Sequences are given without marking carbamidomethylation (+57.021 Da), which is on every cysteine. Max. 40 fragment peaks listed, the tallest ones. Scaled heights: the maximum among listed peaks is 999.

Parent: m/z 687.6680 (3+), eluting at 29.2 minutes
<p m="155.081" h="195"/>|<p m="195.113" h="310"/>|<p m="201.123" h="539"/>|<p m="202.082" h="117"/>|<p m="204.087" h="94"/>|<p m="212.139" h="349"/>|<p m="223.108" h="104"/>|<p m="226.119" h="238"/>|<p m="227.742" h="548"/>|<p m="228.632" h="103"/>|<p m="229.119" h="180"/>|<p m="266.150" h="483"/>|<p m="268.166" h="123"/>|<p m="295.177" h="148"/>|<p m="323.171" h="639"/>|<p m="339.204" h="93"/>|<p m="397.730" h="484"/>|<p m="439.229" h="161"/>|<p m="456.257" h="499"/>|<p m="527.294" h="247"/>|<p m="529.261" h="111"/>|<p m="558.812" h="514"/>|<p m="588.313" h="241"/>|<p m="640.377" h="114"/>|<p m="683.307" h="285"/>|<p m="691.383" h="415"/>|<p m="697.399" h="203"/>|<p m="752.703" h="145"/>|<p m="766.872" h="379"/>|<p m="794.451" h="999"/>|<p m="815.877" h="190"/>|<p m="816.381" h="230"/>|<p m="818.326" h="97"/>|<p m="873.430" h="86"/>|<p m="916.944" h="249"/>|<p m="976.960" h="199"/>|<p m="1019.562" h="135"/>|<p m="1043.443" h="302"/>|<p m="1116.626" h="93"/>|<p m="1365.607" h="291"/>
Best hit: DISNVGEVSCGSSHTIALSK
Conf.: uncertain, 60%
Close rivals: none
Peak identities:
<p m="155.081" h="195"/> (unknown)|<p m="195.113" h="310"/> (unknown)|<p m="201.123" h="539"/> (a2)|<p m="202.082" h="117"/> (unknown)|<p m="204.087" h="94"/> (unknown)|<p m="212.139" h="349"/> (unknown)|<p m="223.108" h="104"/> (unknown)|<p m="226.119" h="238"/> (unknown)|<p m="227.742" h="548"/> (unknown)|<p m="228.632" h="103"/> (unknown)|<p m="229.119" h="180"/> (b2)|<p m="266.150" h="483"/> (unknown)|<p m="268.166" h="123"/> (unknown)|<p m="295.177" h="148"/> (unknown)|<p m="323.171" h="639"/> (unknown)|<p m="339.204" h="93"/> (unknown)|<p m="397.730" h="484"/> (unknown)|<p m="439.229" h="161"/> (unknown)|<p m="456.257" h="499"/> (unknown)|<p m="527.294" h="247"/> (unknown)|<p m="529.261" h="111"/> (b5)|<p m="558.812" h="514"/> (unknown)|<p m="588.313" h="241"/> (unknown)|<p m="640.377" h="114"/> (unknown)|<p m="683.307" h="285"/> (unknown)|<p m="691.383" h="415"/> (unknown)|<p m="697.399" h="203"/> (unknown)|<p m="752.703" h="145"/> (unknown)|<p m="766.872" h="379"/> (y15++)|<p m="794.451" h="999"/> (unknown)|<p m="815.877" h="190"/> (unknown)|<p m="816.381" h="230"/> (unknown)|<p m="818.326" h="97"/> (unknown)|<p m="873.430" h="86"/> (y17++)|<p m="916.944" h="249"/> (y18++)|<p m="976.960" h="199"/> (unknown)|<p m="1019.562" h="135"/> (unknown)|<p m="1043.443" h="302"/> (b10-H2O)|<p m="1116.626" h="93"/> (unknown)|<p m="1365.607" h="291"/> (unknown)
Probably co-isolated: YSEATEHPGAPPQPPAPPQPGLAPPSR [z=4] - y4 456.257 | y5 527.294 | y6 640.377 | y7 697.399 | y8 794.451 | b7 818.326 | y10 1019.562 | b13 1365.607

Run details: Proteolysis was carried out with trypsin. Fragmentation by HCD.